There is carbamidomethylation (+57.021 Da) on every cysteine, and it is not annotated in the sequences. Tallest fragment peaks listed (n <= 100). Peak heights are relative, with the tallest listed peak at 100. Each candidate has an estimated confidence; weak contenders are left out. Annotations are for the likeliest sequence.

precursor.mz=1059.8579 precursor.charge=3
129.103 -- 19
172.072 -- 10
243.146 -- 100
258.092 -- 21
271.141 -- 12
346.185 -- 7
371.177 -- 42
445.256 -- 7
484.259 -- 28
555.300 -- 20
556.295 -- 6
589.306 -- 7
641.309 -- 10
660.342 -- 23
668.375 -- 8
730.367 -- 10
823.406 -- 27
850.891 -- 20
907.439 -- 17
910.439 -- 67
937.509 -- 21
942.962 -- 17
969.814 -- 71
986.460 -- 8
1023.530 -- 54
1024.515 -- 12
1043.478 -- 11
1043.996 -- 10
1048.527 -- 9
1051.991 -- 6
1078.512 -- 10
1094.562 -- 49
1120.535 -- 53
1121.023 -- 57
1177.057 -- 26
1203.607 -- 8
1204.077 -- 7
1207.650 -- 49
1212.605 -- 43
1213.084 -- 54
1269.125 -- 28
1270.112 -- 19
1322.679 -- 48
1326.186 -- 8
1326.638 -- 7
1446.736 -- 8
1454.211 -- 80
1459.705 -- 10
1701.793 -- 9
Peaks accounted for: b3 (172.072) | a4 (243.146) | internal-PC (258.092) | b4 (271.141) | y4 (346.185) | internal-PCL (371.177) | y5 (445.256) | internal-PCLI (484.259) | internal-PCLIA (555.300) | y7 (589.306) | b7 (641.309) | y8 (660.342) | y15++ (730.367) | y9 (823.406) | y10 (910.439) | y11 (1023.530) | y22-NH3++ (1043.478) | y22++ (1051.991) | y12 (1094.562) | y23++ (1120.535) | y24++ (1177.057) | b12 (1203.607) | y25-NH3++ (1204.077) | y13 (1207.650) | y25++ (1212.605) | y26++ (1269.125) | y14 (1322.679) | y29++ (1454.211) | y15 (1459.705) | b18-NH3 (1701.793)
Candidates:
1. GGGVPCLIAIHQDASGNAHDLALSYASGVGGGR: 99%
Monoisotopic mass: 3176.5421 Da | Intensity explained: 70% | Bonds covered: 19 of 32 | Protein match: Ketol-acid reductoisomerase (NADP(+)) (ilvC, Q57CC7) | Location: 144-176 | Taxon: Brucella abortus | Precursor neutral mass: 3176.552 Da

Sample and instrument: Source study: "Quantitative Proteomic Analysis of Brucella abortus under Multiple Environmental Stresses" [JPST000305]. Sample source (organism): Brucella abortus. Sample conditions: strain: 104-M; material: cells. Protease: trypsin. These spectra were measured on Q Exactive.